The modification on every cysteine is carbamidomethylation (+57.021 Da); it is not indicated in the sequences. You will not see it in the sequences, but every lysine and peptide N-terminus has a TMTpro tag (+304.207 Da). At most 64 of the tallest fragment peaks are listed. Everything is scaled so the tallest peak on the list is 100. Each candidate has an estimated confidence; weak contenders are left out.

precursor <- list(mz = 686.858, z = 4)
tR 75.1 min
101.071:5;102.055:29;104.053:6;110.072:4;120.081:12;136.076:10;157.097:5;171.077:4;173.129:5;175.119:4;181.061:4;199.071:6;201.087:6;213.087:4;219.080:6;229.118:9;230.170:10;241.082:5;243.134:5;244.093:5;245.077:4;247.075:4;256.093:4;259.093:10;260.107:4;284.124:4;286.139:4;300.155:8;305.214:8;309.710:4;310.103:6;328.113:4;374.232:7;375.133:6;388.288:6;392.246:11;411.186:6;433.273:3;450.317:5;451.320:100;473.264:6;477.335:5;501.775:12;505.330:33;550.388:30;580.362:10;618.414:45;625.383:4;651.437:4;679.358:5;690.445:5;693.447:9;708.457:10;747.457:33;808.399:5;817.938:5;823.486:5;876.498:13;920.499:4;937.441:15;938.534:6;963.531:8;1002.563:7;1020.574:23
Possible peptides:
- SIIEESGVEAIDMQDDGTVK: 99%
Modifications: only the fixed ones | Monoisotopic mass: 2743.4083 Da | Explained intensity: 66% | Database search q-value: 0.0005 | Observed mass: 2743.403 Da | Order taken from the database: G7-D15
What each peak is: 451.32 y(1) | 618.41 b(3) | 505.33 b(2) | 747.46 b(4) | 550.39 y(2) | 102.06 imm(E) | 876.50 b(5) | 392.25 b(1) | 259.09 int(EE) | 708.46 y(4) | 229.12 int(VE) | 305.21 tag ion | 963.53 b(6) | 300.16 int(VEA) | 104.05 imm(M) | 201.09 int(EA) | 219.08 int(DM-CO) | 375.13 int(DMQ) | 157.10 int(GV) | 241.08 int(EE-H2O) | 243.13 int(IE) | 823.49 y(5) | 690.45 y(4)-H2O | 101.07 imm(Q) | 477.34 a(2) | 244.09 int(QD) | 920.50 y(6)-H2O | 260.11 int(MQ) | 651.44 y(3) | 286.14 int(GVE) | 247.08 int(DM)
Another precursor seems to contribute: GTSEEELESVLEK (3+), giving 580.36 y(2) | 679.36 b(4) | 693.45 y(3) | 808.40 b(5) | 937.44 b(6)

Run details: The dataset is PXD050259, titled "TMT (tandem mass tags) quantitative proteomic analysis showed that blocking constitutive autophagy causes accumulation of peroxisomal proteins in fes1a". The biological material was derived from Arabidopsis thaliana. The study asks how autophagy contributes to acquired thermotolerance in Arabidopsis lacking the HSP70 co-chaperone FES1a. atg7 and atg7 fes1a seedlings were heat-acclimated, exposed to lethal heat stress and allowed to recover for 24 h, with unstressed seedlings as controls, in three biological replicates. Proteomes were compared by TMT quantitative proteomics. Sample conditions: material: seedlings; medium: MS solid medium. The digesting enzyme was trypsin. Acquisition details: instrument Q Exactive HF, fragmentation HCD.